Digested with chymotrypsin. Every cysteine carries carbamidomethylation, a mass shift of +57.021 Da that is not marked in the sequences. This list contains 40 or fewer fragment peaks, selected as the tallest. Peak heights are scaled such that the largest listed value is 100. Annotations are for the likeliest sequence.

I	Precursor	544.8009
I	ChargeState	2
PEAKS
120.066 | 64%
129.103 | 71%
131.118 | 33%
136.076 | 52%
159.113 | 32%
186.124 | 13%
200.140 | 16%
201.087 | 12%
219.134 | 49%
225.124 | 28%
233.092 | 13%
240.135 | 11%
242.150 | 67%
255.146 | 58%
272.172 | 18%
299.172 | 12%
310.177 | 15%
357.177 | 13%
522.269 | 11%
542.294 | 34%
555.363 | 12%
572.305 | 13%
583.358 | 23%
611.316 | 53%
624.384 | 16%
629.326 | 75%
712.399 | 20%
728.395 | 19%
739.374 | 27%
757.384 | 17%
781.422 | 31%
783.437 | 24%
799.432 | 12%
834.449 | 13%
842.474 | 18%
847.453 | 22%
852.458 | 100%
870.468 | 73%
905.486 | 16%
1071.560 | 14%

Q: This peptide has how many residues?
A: 11 residues in total.

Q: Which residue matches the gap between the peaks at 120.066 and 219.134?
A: Difference 99.068, in line with valine (V) (residue mass 99.068).

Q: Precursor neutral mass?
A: 1087.587 Da [(m/z − 1.00728) × 2].

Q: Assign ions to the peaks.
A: 120.066 = y1; 219.134 = y2; 225.124 = b2-NH3; 242.150 = b2; 299.172 = b3; 357.177 = internal-GVEA; 555.363 = a6; 583.358 = b6; 712.399 = b7; 783.437 = b8; 842.474 = a9; 847.453 = y9; 852.458 = b9-H2O; 870.468 = b9

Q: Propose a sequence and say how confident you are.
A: IQGKGVEASVT
How sure: very high
Lower-ranked matches: none

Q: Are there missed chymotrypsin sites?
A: None were missed.

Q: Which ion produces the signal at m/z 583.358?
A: m/z 583.358, ion b6, the first 6 residues (IQGKGV), charge 1+.

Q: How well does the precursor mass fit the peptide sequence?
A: A theoretical m/z of 544.8009 puts the error at -0.1 ppm.

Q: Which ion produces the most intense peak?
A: m/z 852.458: b9-H2O, the first 9 residues (IQGKGVEAS), charge 1+ after loss of water.